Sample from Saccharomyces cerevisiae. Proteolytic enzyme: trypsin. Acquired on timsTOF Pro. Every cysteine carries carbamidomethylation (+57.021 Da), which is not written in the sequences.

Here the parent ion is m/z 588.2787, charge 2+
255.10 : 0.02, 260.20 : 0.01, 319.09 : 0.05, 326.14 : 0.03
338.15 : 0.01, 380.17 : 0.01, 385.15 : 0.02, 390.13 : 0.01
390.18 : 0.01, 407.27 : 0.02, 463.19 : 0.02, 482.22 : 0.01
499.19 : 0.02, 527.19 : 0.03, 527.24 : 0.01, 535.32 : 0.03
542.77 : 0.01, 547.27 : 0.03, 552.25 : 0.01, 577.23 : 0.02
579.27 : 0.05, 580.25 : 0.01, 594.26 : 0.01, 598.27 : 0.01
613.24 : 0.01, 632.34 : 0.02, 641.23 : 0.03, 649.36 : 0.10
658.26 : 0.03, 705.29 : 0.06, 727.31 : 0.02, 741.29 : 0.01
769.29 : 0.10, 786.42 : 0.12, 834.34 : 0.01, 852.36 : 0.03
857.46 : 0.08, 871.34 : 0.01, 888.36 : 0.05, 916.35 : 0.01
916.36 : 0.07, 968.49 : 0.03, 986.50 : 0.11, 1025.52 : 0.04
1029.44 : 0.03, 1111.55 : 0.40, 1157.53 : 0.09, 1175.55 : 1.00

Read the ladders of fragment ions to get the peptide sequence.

Precursor record: m/z 588.2787 | charge 2+ | neutral mass 1174.543 Da.

The y series goes from the C-terminus, and its starting value is water plus a proton (19.018):
y2 260.20: +241.18 = a gap, perhaps K + L/I
y3 407.27: +147.07 = F
y4 535.32: +128.05 = Q
y5 649.36: +114.04 = N
y6 786.42: +137.06 = H
y7 857.46: +71.04 = A
y8 986.50: +129.04 = E
What remains between the final y ion and the whole peptide (MH+)? 189.05 = M(+15.99) with the terminal +42.01

From a start of one proton (1.007), the b ions read from the N-terminal end:
b ion 319.09: +318.08 = a stretch of undetermined residues
b ion 390.13: +71.04 = A
b ion 527.19: +137.06 = H
b ion 641.23: +114.04 = N
b ion 769.29: +128.06 = Q
b ion 916.36: +147.07 = F
b ion 1029.44: +113.08 = L/I
End of the b ladder to MH+ - H2O: 128.10 = K

Sequence matched: [Acetyl]-M[Oxidation]EAHNQFLK (theoretical mass 1174.544 Da). The masses do not tell L from I, so that choice is not read from the ladders.

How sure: firm, 99%
Peaks accounted for:
  260.20 y2
  407.27 y3
  535.32 y4
  649.36 y5
  786.42 y6
  857.46 y7
  986.50 y8
  319.09 b2
  390.13 b3
  527.19 b4
  641.23 b5
  769.29 b6
  385.15 b6(2+)
  916.36 b7
  1029.44 b8
  632.34 y5-17
  968.49 y8-18
  326.14 b3-64
  463.19 b4-64
  255.10 b4-18(2+)
  577.23 b5-64
  705.29 b6-64
  852.36 b7-64
  499.19 a4
  613.24 a5
  888.36 a7
  579.27 parent-18(2+)
  1175.55 parent
  380.17 internal HNQ
  390.18 internal NQF
  527.24 internal HNQF